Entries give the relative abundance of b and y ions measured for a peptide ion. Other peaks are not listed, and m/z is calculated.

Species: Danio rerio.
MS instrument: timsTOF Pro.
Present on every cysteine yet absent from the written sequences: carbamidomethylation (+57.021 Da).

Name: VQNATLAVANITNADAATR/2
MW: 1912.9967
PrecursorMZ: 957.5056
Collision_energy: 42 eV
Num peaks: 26
228.13 55 b2
276.17 366 y2
342.18 384 b3
347.20 432 y3
413.21 591 b4
418.24 366 y4
514.26 432 b5
533.27 213 y5
604.30 165 y6
627.35 719 b6
698.38 676 b7
718.35 231 y7
797.45 713 b8
819.40 999 y8
868.49 67 b9
932.48 280 y9
982.53 73 b10
1046.52 323 y10
1095.62 329 b11
1117.56 463 y11
1196.66 250 b12
1216.63 286 y12
1287.67 244 y13
1496.77 177 b15
1501.80 55 y15
1572.83 55 y16

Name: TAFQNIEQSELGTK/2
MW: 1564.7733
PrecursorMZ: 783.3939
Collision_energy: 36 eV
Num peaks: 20
248.16 71 y2
305.18 185 y3
320.16 119 b3
418.27 188 y4
448.22 148 b4
547.31 29 y5
562.26 132 b5
634.34 193 y6
675.35 49 b6
762.40 288 y7
804.39 37 b7
891.44 999 y8
932.45 36 b8
1004.53 8 y9
1019.48 11 b9
1118.57 4 y10
1148.52 10 b10
1246.63 17 y11
1261.61 12 b11
1393.70 26 y12

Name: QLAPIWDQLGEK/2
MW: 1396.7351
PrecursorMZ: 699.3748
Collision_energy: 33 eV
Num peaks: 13
242.15 475 b2
313.19 549 b3
333.18 270 y3
410.24 287 b4
446.26 360 y4
574.32 262 y5
689.35 508 y6
709.40 74 b6
824.43 164 b7
875.43 999 y7
988.51 237 y8
1085.56 287 y9
1156.60 385 y10

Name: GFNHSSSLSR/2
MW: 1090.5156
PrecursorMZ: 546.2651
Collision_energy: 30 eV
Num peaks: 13
262.15 121 y2
319.14 195 b3
375.24 221 y3
456.20 216 b4
462.27 415 y4
543.23 182 b5
549.30 605 y5
630.26 143 b6
636.33 999 y6
717.30 78 b7
773.39 190 y7
830.38 39 b8
887.43 134 y8

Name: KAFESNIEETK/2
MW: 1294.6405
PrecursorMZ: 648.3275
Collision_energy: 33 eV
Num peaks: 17
248.16 569 y2
347.21 829 b3
377.20 999 y3
476.25 709 b4
506.25 749 y4
563.28 410 b5
619.33 549 y5
677.33 470 b6
733.37 529 y6
790.41 470 b7
820.40 559 y7
919.45 689 b8
949.45 609 y8
1048.49 559 b9
1096.52 430 y9
1149.54 220 b10
1167.55 300 y10

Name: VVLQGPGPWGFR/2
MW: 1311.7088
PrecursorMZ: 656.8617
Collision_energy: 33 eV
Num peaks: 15
199.14 449 b2
312.23 677 b3
322.19 381 y2
379.21 474 y3
440.29 779 b4
497.31 93 b5
565.29 229 y4
662.34 203 y5
719.36 347 y6
748.44 85 b8
816.42 542 y7
873.44 999 y8
934.51 110 b9
1001.50 474 y9
1114.58 542 y10